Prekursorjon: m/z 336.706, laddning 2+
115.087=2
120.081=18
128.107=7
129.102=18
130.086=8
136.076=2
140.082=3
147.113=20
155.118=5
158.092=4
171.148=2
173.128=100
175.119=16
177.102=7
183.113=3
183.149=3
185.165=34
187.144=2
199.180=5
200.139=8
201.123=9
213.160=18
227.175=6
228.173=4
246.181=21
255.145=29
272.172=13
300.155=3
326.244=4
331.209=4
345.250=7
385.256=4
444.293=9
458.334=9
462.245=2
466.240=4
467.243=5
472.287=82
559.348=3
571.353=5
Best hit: KAGTPAK
Posterior probability: 0.70
Also possible: none
Neutral mass: 671.397 Da
Identified fragments: y(1)-H2O 129.102, y(1)-NH3 130.086, y(1) 147.113, b(2)-NH3 183.113, b(2) 200.139, y(2)-NH3 201.123

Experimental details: The sample was taken from Homo sapiens. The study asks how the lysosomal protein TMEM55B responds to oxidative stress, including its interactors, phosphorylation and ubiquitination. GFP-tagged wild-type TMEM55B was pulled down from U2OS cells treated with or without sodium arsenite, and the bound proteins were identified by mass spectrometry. Digested with trypsin. The spectra come from Orbitrap Fusion Lumos, and fragmentation was by HCD.